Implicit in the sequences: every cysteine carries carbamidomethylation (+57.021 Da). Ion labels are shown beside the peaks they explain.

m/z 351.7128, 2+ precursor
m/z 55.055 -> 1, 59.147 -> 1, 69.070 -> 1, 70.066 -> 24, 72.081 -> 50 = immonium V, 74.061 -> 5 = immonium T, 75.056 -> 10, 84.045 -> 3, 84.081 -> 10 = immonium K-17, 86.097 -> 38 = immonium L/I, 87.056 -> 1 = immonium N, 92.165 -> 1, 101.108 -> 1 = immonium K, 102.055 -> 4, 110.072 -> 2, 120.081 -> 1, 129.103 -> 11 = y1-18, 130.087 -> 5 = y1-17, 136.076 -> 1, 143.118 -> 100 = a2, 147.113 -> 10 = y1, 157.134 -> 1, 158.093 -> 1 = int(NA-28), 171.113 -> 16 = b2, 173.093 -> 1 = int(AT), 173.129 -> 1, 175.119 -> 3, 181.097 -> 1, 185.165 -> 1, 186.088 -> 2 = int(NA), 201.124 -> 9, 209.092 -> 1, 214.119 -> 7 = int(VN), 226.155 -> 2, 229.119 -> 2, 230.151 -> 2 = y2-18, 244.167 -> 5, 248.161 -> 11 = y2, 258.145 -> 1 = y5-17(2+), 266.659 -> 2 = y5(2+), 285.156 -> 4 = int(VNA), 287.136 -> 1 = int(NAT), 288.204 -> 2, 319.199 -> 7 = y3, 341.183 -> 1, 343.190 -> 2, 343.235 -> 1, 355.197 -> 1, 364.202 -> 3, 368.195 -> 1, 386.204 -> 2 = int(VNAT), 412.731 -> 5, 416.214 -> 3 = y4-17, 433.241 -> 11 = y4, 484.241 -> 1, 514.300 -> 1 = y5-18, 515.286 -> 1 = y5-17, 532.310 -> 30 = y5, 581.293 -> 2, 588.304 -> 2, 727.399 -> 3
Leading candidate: GIVNATK (99%)
PTMs: none
Calculated monoisotopic mass: 701.4072 Da
Backbone bonds with an ion: 5 of 6
Protein match: NADH dehydrogenase [ubiquinone] 1 alpha subcomplex subunit 9, mitochondrial (Ndufa9, Q9DC69)
Taxon: Mus musculus
Measured neutral mass: 701.411 Da

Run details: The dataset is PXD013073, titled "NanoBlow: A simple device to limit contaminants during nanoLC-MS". Taxonomy: Mus musculus. Sample details: material: brain tryptic digest; dose: 100 ng peptide injected. The protease used was trypsin. Setup: Q Exactive, HCD.